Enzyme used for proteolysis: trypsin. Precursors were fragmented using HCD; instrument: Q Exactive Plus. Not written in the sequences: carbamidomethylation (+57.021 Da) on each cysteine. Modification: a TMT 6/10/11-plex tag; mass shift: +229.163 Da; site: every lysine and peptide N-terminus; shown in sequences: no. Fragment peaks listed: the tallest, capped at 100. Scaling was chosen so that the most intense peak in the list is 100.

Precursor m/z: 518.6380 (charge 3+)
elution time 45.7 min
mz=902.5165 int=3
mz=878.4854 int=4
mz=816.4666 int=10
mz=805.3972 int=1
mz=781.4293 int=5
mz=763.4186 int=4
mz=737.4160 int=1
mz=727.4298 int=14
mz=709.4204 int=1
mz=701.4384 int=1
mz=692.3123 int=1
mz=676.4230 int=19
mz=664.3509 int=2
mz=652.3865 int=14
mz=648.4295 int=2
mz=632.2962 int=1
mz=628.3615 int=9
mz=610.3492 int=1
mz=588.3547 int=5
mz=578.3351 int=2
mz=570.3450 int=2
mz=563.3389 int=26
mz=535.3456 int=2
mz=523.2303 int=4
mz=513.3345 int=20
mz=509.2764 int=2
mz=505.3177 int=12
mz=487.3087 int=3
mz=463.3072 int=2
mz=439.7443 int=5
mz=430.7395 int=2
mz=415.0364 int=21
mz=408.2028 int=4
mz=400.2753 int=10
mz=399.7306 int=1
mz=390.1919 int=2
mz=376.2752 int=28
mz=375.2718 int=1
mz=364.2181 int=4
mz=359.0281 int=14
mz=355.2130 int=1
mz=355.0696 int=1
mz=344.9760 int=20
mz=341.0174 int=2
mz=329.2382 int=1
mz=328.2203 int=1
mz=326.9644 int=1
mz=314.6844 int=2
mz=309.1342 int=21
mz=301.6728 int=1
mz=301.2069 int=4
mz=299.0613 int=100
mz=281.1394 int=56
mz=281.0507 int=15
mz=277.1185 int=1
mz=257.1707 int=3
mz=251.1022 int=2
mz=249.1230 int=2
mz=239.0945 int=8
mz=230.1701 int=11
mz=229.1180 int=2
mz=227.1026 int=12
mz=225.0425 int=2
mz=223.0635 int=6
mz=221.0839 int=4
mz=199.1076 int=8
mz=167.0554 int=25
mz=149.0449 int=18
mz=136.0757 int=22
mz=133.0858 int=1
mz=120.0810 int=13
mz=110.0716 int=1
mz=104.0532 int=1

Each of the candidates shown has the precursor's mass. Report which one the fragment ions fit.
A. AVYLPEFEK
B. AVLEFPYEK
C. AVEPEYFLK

Candidate A. The counts of b and y ions that match are 11 for A, 4 for B and 3 for C.

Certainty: 99%
Labelled peaks:
mz,ion
376.2752,y1
505.3177,y2
652.3865,y3
781.4293,y4
878.4854,y5
439.7443,y5^2
301.2069,b1
400.2753,b2
563.3389,b3
676.4230,b4
902.5165,b6
487.3087,y2-18
763.4186,y4-18
430.7395,y5-18^2
535.3456,a3
648.4295,a4
120.0810,F immonium
136.0757,Y immonium
230.1701,tag ion